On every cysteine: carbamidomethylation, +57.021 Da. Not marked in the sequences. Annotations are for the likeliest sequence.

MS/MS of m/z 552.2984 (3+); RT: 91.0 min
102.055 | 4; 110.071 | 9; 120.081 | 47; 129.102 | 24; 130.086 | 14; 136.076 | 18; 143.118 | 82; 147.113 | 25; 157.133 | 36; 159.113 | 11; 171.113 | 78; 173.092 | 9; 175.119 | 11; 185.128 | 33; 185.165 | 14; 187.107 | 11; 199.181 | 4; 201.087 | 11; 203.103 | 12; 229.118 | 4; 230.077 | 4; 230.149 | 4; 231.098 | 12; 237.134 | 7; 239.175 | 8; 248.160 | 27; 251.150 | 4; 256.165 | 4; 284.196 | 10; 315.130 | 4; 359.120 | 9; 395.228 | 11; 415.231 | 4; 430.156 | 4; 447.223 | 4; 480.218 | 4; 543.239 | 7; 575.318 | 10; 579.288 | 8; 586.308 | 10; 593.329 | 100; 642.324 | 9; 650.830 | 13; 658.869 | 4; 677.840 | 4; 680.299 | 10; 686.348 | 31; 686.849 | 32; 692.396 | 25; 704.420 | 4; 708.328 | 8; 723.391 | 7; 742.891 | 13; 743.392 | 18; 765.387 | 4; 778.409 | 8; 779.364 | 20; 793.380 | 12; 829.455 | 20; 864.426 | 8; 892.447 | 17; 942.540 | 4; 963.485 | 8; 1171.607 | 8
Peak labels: 147.113 y1 | 248.160 y2 | 395.228 y3 | 593.329 y5 | 692.396 y6 | 829.455 y7 | 415.231 y7(2+) | 942.540 y8 | 1171.607 y10 | 586.308 y10(2+) | 650.830 y11(2+) | 686.348 y12(2+) | 742.891 y13(2+) | 778.409 y14(2+) | 171.113 b2 | 284.196 b3 | 963.485 b9 | 129.102 y1-H2O | 130.086 y1-NH3 | 230.149 y2-H2O | 575.318 y5-H2O | 677.840 y12-NH3(2+) | 143.118 a2 | 157.133 internal AL-CO | 173.092 internal AE-CO | 185.128 internal AL | 201.087 internal AE | 229.118 internal DL | 230.077 internal ND | 237.134 internal HV | 251.150 internal LH | 256.165 internal ALA | 315.130 internal AEN | 359.120 internal END | 430.156 internal AEND | 447.223 internal PTFT | 480.218 internal NDLH | 102.055 imm(E) | 110.071 imm(H) | 120.081 imm(F) | 686.849 y12(2+)+i | 743.392 y13(2+)+i
Proposed sequence: VALAENDLHVPTFTK
Confidence: very strong
Mods: none | Monoisotopic mass: 1653.8726 Da | Error: +0.5 ppm | Intensity explained: 78% | Backbone bonds with an ion: 12 of 14 | Measured neutral mass: 1653.873 Da | Order not fixed by the main ion series: N6-D7, P11-T12

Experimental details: Protease for the digest: trypsin. MS used: Q Exactive HF.